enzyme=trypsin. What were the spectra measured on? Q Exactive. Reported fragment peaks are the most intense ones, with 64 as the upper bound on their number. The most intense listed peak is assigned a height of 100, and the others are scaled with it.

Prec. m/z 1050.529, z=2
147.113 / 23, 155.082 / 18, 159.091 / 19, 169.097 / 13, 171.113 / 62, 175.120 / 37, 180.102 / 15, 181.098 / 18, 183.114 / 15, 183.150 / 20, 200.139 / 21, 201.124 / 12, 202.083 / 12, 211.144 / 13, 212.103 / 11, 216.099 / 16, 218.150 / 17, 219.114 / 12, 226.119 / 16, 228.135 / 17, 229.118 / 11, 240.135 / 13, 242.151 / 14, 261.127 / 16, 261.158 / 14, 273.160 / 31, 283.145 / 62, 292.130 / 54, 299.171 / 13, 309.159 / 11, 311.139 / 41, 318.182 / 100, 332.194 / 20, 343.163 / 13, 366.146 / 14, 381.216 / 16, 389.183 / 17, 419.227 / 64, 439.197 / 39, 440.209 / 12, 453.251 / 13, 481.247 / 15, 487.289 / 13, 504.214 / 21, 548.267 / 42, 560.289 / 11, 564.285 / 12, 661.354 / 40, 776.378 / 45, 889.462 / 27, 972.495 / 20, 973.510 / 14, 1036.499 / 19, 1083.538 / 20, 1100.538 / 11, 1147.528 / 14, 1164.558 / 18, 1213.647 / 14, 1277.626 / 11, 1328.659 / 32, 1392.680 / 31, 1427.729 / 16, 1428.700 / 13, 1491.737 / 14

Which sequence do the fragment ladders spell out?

The precursor ion (m/z 1050.529, charge 2+) has a neutral mass of 2099.043 Da.

y ions: C-terminus first, starting mass water plus a proton (19.018):
y1 147.113: +128.095 = K
y2 218.150: +71.037 = A
y3 332.194: +114.044 = N
y4 419.227: +87.033 = S
y5 548.267: +129.040 = E
y6 661.354: +113.087 = L/I
y7 776.378: +115.024 = D
y8 889.462: +113.084 = L/I
y9 1036.499: +147.037 = M(+15.99)
y10 1164.558: +128.059 = Q
y11 1277.626: +113.068 = L/I
y13 1491.737: +214.111 = maybe D + V; order not shown
Last y ion to whole peptide (MH+): 608.31 = an unresolved gap

We read the b series from the N-terminus, starting from a proton (1.007):
b2 171.113: +170.106 = maybe A + V, or G + L/I; order not shown
b3 318.182: +147.069 = F
b4 481.247: +163.065 = Y

Between the cleavages of b 481.247 and y 1491.737, by the precursor mass: 128.07 = Q

Putting the steps together: (170.106 Da)FYQ(214.111 Da)LQM(+15.99)LDLESNAK. This is not a full sequence. L is written for L/I.

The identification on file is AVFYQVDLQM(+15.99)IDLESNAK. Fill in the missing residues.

AV accounts for the 170.106 gap (calc. 170.106).
VD accounts for the 214.111 gap (calc. 214.095).
Whole peptide: calculated 2099.025 Da, measured 2099.043.

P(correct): 90%
Marked peaks: 147.113 -> y1, 171.113 -> b2, 200.139 -> y2-H2O, 201.124 -> y2-NH3, 218.150 -> y2, 318.182 -> b3, 332.194 -> y3, 343.163 -> int(QVD), 389.183 -> int(LQM(+15.99)), 419.227 -> y4, 439.197 -> int(FYQ), 453.251 -> a4, 481.247 -> b4, 504.214 -> int(DLQM(+15.99)), 548.267 -> y5, 661.354 -> y6, 776.378 -> y7, 889.462 -> y8, 972.495 -> y9-CH4SO, 1036.499 -> y9, 1147.528 -> y10-NH3, 1164.558 -> y10, 1213.647 -> y11-CH4SO, 1277.626 -> y11, 1392.680 -> y12, 1491.737 -> y13